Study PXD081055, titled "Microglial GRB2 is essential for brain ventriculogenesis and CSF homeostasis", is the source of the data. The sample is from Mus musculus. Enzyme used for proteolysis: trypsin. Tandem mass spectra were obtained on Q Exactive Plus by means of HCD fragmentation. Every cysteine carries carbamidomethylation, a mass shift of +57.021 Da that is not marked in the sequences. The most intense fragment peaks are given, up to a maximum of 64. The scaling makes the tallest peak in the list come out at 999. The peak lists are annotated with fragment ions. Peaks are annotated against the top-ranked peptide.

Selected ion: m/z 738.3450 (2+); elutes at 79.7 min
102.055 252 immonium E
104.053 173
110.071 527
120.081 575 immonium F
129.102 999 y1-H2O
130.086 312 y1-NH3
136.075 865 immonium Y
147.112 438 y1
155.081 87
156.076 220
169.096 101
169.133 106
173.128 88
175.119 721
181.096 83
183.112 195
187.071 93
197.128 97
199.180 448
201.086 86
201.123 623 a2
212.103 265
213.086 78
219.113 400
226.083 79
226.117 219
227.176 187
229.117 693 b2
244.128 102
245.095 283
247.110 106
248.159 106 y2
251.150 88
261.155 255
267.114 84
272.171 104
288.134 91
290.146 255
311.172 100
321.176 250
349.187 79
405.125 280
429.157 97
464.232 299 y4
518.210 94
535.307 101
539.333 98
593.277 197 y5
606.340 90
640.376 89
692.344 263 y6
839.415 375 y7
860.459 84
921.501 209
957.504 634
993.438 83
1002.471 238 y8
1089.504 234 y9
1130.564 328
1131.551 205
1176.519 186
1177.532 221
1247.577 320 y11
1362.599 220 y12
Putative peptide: IDASSYFVESETK (90%)
Modified residues: none
Precursor error: -4.9 ppm
Taxon: Mus musculus
Observed mass: 1474.675 Da
Residues the ladder does not order: A3-S4, S10-E11